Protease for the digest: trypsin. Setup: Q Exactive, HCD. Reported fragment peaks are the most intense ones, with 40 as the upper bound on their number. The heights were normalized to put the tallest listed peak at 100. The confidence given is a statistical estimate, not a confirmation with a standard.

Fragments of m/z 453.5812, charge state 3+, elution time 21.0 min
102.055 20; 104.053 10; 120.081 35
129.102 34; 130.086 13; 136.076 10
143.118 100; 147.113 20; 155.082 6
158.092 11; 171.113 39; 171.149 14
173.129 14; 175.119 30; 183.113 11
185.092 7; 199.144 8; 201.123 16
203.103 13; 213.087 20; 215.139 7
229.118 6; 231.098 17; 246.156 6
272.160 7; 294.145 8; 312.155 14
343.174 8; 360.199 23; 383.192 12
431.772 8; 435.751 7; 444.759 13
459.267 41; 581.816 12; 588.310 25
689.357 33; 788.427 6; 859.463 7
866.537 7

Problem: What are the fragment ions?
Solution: 102.06 -> E immonium; 143.12 -> a(2); 158.09 -> y(1)-NH3; 171.11 -> b(2); 173.13 -> TV-CO internal; 175.12 -> y(1); 183.11 -> TV-H2O internal; 201.12 -> TV internal; 203.10 -> ET-CO internal; 213.09 -> ET-H2O internal; 229.12 -> EV internal; 231.10 -> ET internal; 246.16 -> y(2); 272.16 -> a(3); 343.17 -> y(3)-NH3; 360.20 -> y(3); 383.19 -> b(4)-H2O; 459.27 -> y(4); 588.31 -> y(5); 689.36 -> y(6); 788.43 -> y(7); 859.46 -> y(8)

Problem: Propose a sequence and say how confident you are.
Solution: GLETVAVTEVNAR 99%

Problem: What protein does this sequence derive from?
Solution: Chaperone SurA (surA, A0ABR9Z609), residues 274 to 286.

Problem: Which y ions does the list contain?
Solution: y1, y2, y3, y4, y5, y6, y7 and y8.

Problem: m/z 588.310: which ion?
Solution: You are looking at y(5) at m/z 588.310, which corresponds to the last 5 residues (EVNAR), charge 1+.